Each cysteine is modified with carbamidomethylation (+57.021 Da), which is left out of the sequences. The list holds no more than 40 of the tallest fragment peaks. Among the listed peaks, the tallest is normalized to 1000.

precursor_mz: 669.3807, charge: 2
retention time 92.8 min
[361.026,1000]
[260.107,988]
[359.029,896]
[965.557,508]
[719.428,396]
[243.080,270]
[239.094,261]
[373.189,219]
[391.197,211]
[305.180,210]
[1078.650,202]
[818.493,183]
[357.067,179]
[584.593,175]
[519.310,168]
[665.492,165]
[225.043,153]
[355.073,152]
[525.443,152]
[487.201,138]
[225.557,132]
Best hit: MQIFVK[+72.0211]TLTGK (75%)
Precursor neutral mass: 1336.747 Da
Assignments: 260.107 (b2); 965.557 (y8); 719.428 (y6); 243.080 (b2-NH3); 373.189 (b3); 305.180 (y3); 1078.650 (y9); 818.493 (y7); 519.310 (y5)

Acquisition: Organism(s): Homo sapiens. Experimental condition: strain: HepG2; material: cells; health: hepatoblastoma; genotype: SIRT1 knockout; extract: lysine lactylation peptide enrichment (pan anti-Kla). Proteins were subjected to digestion with trypsin. The instrument in this experiment was Q Exactive HF; ions were fragmented by HCD.